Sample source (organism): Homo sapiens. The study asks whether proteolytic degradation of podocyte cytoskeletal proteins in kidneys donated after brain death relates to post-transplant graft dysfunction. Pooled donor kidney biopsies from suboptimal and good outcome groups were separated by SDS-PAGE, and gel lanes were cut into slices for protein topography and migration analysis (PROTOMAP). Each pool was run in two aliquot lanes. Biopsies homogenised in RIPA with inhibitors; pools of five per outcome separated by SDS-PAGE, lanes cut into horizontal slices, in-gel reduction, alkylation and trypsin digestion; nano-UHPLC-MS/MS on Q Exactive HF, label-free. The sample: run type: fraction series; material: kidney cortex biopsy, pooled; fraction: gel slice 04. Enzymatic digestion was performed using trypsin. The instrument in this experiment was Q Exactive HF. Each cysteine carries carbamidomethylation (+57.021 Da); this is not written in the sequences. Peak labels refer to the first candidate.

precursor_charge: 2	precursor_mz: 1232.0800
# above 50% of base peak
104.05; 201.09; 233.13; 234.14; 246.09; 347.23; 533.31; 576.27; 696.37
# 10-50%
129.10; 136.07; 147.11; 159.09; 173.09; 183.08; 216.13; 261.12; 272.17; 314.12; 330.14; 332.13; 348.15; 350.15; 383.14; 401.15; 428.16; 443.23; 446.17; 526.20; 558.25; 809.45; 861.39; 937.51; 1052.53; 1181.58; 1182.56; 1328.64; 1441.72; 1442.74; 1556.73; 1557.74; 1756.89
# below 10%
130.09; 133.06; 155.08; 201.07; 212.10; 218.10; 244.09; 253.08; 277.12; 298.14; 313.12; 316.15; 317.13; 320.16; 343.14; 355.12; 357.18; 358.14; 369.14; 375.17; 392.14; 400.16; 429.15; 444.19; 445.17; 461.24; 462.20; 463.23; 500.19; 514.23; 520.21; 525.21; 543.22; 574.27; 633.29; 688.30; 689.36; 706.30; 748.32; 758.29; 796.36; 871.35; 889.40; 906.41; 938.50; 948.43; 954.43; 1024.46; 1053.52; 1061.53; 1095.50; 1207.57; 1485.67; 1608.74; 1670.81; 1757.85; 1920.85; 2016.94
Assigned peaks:
147.11,y(1) +K
234.14,y(2) +S
347.23,y(3) +I
533.31,y(4) +W
696.37,y(5) +Y
809.45,y(6) +L
937.51,y(7) +Q
1052.53,y(8) +D
1181.58,y(9) +E
1328.64,y(10) +F
1441.72,y(11) +I
1756.89,y(14) +SLD
201.09,b(2) +EA
332.13,b(3) +M
446.17,b(4) +N
543.22,b(5) +P
706.30,b(6) +Y
906.41,b(8) +SL
129.10,y(1)-H2O
130.09,y(1)-NH3
216.13,y(2)-H2O
183.08,b(2)-H2O
314.12,b(3)-H2O
428.16,b(4)-H2O
429.15,b(4)-NH3
525.21,b(5)-H2O
526.20,b(5)-NH3
173.09,a(2)
212.10,int. NP
218.10,int. MN-CO
233.13,int. PY-CO
244.09,int. DQ
246.09,int. MN
261.12,int. PY
277.12,int. FE
298.14,int. SLD-H2O
316.15,int. SLD
317.13,int. AMN
330.14,int. PYS-H2O
343.14,int. MNP
348.15,int. PYS
350.15,int. YW
357.18,int. DQL
375.17,int. NPY
392.14,int. FED
462.20,int. NPYS
463.23,int. LYW
576.27,int. PYSLD
104.05,immonium M
136.07,immonium Y
159.09,immonium W
Peptide call: EAMNPYSLDIFEDQLYWISK picked at isotope +1 (55%)